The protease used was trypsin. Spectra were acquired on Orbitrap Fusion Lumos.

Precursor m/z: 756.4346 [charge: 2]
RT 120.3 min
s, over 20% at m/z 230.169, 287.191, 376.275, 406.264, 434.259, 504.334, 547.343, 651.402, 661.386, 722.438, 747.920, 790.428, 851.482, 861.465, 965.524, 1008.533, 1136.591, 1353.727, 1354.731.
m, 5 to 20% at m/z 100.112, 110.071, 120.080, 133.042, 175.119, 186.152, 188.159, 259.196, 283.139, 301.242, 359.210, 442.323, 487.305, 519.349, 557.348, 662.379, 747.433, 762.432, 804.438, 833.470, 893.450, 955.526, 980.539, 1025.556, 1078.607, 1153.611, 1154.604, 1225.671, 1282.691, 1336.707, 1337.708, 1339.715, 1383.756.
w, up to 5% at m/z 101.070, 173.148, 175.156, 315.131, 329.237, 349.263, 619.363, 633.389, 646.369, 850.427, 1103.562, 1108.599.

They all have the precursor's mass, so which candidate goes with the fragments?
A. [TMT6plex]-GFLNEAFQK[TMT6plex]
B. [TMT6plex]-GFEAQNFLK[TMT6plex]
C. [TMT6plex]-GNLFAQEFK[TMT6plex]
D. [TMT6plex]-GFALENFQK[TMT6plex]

It's A: [TMT6plex]-GFLNEAFQK[TMT6plex].

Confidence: very high
Interpreted peaks:
101.070 Q immonium
120.080 F immonium
230.169 tag ion
259.196 a1
287.191 b1
315.131 internal NEA
376.275 y1
406.264 a2
434.259 b2
487.305 y2-NH3
504.334 y2
519.349 a3
547.343 b3
633.389 y3-H2O
651.402 y3
661.386 b4
722.438 y4
747.433 parent-H2O^2+
747.920 parent-NH3^2+
762.432 a5
790.428 b5
833.470 y5-H2O
851.482 y5
861.465 b6
965.524 y6
980.539 a7
1008.533 b7
1078.607 y7
1108.599 a8
1136.591 b8
1225.671 y8